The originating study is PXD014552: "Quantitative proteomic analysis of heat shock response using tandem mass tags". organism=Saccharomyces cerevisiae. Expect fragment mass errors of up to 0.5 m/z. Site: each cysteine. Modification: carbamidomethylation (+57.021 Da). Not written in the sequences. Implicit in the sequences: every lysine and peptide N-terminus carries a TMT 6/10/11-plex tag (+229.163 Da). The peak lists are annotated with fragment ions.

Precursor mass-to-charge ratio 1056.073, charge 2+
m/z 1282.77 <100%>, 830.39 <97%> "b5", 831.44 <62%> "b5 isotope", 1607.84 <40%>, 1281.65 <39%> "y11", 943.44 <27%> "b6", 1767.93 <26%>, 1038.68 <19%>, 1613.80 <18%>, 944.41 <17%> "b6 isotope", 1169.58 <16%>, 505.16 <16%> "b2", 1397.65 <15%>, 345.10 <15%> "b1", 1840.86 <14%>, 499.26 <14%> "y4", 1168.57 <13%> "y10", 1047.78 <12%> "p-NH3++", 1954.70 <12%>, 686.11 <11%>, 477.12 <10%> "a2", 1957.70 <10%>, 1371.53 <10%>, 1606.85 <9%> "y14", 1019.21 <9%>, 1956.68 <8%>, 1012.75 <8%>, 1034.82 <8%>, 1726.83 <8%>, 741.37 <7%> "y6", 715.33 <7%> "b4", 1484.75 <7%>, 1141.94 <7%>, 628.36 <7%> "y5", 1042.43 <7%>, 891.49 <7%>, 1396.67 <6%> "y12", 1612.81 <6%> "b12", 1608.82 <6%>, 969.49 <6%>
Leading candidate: DCPLDIISNLLELNPR
Est. probability: 99%
Modifications: only the fixed ones
Formula: C89[13C]4H156N23[15N]O29S
Calculated monoisotopic mass: 2110.1295 Da
Organism: Saccharomyces cerevisiae
Observed mass: 2110.131 Da